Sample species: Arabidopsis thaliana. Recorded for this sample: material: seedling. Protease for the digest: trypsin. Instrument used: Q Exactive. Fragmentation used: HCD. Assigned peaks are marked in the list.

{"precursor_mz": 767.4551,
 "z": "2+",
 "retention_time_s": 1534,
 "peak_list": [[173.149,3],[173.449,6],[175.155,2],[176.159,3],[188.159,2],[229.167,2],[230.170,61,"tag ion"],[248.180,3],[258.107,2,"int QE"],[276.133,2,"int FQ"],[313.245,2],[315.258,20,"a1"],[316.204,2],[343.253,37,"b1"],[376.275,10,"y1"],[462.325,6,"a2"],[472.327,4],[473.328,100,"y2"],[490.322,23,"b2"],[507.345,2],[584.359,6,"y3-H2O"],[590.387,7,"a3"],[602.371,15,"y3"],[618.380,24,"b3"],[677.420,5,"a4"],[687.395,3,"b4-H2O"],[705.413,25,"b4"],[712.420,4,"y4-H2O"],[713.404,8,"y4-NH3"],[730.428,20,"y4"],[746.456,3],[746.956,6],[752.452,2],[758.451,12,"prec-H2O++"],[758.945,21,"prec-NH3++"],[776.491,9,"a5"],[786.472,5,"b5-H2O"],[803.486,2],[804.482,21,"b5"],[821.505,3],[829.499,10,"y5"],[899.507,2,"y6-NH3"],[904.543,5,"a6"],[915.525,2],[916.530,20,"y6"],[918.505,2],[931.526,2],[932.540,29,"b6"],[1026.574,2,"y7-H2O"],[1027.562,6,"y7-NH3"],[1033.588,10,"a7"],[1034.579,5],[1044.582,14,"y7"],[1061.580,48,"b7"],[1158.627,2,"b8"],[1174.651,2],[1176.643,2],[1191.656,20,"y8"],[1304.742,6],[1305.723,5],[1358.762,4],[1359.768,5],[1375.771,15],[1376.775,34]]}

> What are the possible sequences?
(+229.16)-LFQSVQEPK(+229.16)
Estimated probability: 0.99
Other possibilities: none

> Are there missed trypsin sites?
No, none.

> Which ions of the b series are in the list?
b1, b2, b3, b4, b5, b6, b7 and b8.

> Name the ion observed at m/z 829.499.
m/z 829.499 is assigned as y5, that is, the last 5 residues (VQEPK), charge 1+.

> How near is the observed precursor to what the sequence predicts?
The computed m/z is 767.4557; the error is therefore -0.8 ppm.